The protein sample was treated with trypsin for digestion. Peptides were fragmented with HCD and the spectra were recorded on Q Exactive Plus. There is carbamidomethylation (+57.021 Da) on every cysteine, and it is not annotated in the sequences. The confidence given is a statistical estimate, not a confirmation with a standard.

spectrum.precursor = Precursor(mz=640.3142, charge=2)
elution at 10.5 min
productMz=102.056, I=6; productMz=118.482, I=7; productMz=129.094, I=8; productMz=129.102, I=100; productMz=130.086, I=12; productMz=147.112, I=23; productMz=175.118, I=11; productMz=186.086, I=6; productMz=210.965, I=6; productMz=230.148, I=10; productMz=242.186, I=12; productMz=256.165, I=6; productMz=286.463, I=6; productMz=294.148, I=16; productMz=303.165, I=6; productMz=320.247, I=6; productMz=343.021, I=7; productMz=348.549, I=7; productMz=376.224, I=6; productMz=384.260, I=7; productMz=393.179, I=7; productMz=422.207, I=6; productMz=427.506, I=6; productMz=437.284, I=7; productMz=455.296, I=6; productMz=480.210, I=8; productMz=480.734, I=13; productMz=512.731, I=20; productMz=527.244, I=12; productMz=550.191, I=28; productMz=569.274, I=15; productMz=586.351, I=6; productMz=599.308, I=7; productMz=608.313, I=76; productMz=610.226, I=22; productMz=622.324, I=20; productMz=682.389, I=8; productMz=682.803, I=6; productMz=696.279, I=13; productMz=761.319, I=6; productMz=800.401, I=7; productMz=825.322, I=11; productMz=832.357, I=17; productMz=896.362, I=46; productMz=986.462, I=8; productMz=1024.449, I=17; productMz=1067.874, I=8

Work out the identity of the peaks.
147.112 y_1 +K; 294.148 y_2 +M[+15.9949]; 480.210 y_4 +GE; 696.279 y_6 +SE; 825.322 y_7 +E; 896.362 y_8 +A; 1024.449 y_9 +K; 512.731 y_9(2+); 569.274 y_10(2+) +I; 256.165 b_3 +AAI; 384.260 b_4 +K; 455.296 b_5 +A; 800.401 b_8 +ESE; 986.462 b_10 +GE; 129.102 y_1-H2O; 130.086 y_1-NH3; 230.148 y_2-CH4SO; 480.734 y_9-CH4SO(2+); 437.284 b_5-H2O; 608.313 precursor-CH4SO(2+); 102.056 immonium E

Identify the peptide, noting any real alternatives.
AAIKAESEGEM[+15.9949]K (near certain, 99%)

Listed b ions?
b3, b4, b5, b8 and b10.

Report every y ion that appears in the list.
y1, y2, y4, y6, y7, y8, y9 and y10.

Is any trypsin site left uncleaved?
Total missed: 1 (after K4).